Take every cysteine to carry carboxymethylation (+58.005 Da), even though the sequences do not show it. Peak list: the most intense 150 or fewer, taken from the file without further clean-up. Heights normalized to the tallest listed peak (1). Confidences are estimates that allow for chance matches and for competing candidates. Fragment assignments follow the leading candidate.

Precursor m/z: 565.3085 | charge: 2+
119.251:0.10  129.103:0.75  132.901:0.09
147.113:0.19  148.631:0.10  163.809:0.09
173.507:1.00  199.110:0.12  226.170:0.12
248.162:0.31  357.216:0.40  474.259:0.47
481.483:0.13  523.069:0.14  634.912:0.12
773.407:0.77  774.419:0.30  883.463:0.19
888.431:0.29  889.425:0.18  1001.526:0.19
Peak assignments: 129.103 = y(1)-H2O, 147.113 = y(1), 199.110 = internal PT, 248.162 = y(2), 357.216 = b(3), 474.259 = y(4), 773.407 = y(7), 888.431 = y(8), 1001.526 = y(9)
Interpretation: KLDPTTPETK
Certainty: very high, 99%
Could also be: none
Chemical formula: C49H84N12O18
Share of listed intensity explained: 58%
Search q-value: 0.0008
Protein: Elongation factor 1-gamma (MEDL_43328, A0A8S3TL22)
Stretches of unproven order: P4-T6, P7-E8

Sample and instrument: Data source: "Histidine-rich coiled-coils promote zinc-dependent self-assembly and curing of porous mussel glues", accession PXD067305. The sample derives from Mytilus edulis. Proteins were subjected to digestion with trypsin. Mass spectrometer used: Orbitrap Fusion.